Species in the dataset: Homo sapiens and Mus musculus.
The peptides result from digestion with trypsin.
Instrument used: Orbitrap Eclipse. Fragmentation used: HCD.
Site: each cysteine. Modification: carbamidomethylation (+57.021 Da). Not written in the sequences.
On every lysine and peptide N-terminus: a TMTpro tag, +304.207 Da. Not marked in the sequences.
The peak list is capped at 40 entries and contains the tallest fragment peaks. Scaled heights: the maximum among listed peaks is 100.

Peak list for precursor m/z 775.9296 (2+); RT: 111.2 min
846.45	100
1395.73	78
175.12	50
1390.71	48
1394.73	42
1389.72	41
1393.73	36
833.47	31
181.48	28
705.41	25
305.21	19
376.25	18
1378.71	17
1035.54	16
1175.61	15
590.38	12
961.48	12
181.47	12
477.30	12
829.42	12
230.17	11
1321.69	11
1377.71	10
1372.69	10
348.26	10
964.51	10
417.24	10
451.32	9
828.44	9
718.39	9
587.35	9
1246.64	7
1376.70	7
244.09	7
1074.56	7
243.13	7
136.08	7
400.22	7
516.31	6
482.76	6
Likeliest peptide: ATLDQMAVLER
Estimated probability: 0.99
Other candidates: none in contention
PTMs: only the fixed ones
Bond coverage: 9 of 10
Protein's organism: Mus musculus
Measured neutral mass: 1549.845 Da
Order not fixed by the main ion series: L9-E10
What each peak is:
846.45	100 y7
1395.73	78 ?
175.12	50 y1
1390.71	48 ?
1394.73	42 ?
1389.72	41 ?
1393.73	36 ?
833.47	31 b5
181.48	28 ?
705.41	25 b4
305.21	19 intact tag
376.25	18 b1
1378.71	17 ?
1035.54	16 b7
1175.61	15 y10
590.38	12 b3
961.48	12 y8
181.47	12 ?
477.30	12 b2
829.42	12 y7-NH3
230.17	11 ?
1321.69	11 ?
1377.71	10 ?
1372.69	10 ?
348.26	10 a1
964.51	10 b6
417.24	10 y3
451.32	9 ?
828.44	9 y7-H2O
718.39	9 y6
587.35	9 y5
1246.64	7 ?
1376.70	7 ?
244.09	7 int. DQ
1074.56	7 y9
243.13	7 int. LE
136.08	7 ?
400.22	7 y3-NH3
516.31	6 y4
482.76	6 ?